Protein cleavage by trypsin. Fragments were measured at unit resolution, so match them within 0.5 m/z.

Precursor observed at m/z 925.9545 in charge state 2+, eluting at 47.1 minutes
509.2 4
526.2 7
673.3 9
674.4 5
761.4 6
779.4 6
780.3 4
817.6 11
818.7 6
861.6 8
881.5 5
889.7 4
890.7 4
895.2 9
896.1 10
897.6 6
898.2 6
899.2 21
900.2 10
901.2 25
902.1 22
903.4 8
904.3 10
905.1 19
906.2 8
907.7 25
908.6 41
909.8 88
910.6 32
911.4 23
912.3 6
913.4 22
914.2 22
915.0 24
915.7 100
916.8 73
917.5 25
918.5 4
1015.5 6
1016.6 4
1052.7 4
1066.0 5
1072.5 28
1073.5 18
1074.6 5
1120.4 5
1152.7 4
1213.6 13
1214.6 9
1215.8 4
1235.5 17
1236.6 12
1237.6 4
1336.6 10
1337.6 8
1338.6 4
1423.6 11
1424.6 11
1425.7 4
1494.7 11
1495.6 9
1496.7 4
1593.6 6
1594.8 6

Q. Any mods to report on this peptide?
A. Modifications to report: none.

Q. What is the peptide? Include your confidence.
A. EKVASTYGVNEFSTYR [99%]

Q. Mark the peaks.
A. y(9)+ = 1072.5, y(9)+ isotope = 1073.5, y(10)+ = 1235.5, y(10)+ isotope = 1236.6, y(12)+ isotope = 1424.6, y(12)+ = 1423.6, y(13)+ = 1494.7, y(11)+ = 1336.6, y(5)+ = 673.3, y(13)+ isotope = 1495.6, y(11)+ isotope = 1337.6, y(15)++ = 861.6, y(4)+ = 526.2, y(14)+ isotope = 1594.8, b(7)-H2O+ = 761.4, y(14)+ = 1593.6, y(8)+ = 1015.5, b(7)+ = 779.4, y(5)+ isotope = 674.4, y(4)-NH3+ = 509.2, y(8)+ isotope = 1016.6

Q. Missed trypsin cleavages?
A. Yes, 1; the enzyme did not cut after K2.

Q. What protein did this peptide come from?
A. Sip (sip, B5G543, Streptococcus agalactiae), residues 335 to 350 (not unique: other genes encoding it, 4).

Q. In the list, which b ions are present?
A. b7.

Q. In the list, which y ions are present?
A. y4, y5, y8, y9, y10, y11, y12, y13, y14 and y15.